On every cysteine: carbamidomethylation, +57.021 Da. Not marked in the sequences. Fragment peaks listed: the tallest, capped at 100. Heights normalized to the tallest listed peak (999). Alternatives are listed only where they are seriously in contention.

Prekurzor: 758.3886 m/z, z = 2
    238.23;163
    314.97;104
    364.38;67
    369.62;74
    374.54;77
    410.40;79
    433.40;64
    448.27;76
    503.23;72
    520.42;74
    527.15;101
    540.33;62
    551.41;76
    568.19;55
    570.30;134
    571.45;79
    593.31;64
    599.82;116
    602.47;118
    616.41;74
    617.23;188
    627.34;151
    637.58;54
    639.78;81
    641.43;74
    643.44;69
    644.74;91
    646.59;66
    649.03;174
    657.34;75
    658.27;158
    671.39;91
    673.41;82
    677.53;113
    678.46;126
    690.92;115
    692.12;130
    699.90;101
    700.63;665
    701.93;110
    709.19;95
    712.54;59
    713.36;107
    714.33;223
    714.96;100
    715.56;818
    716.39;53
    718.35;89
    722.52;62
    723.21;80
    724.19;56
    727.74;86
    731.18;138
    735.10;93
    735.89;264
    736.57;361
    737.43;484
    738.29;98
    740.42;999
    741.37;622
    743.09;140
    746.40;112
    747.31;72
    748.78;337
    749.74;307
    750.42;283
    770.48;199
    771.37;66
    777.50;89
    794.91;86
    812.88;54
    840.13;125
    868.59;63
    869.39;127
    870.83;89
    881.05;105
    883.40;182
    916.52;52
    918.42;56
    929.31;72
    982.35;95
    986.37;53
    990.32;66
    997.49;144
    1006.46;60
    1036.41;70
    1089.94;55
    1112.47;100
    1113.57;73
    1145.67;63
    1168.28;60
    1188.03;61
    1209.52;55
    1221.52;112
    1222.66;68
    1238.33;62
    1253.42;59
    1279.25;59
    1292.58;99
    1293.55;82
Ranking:
1. NSTTDQVYQAIAAK(+6.02) 55%
Observed mass: 1514.763 Da
Peak labels: 746.40 -> b7, 770.48 -> y7, 771.37 -> y7 isotope, 869.39 -> y8, 997.49 -> y9, 1112.47 -> y10, 1113.57 -> y10 isotope, 1221.52 -> b11, 1222.66 -> b11 isotope, 1292.58 -> b12, 1293.55 -> b12 isotope

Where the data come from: Biological source: Mus musculus. Conditions of this sample: strain: TtT/GF; material: cultured cells; silac mix: vehicle (light) and TGFβ (heavy); fraction: fraction 8. Digest: trypsin. MS used: LTQ Orbitrap. Fragments were measured at unit resolution, so match them within 0.5 m/z.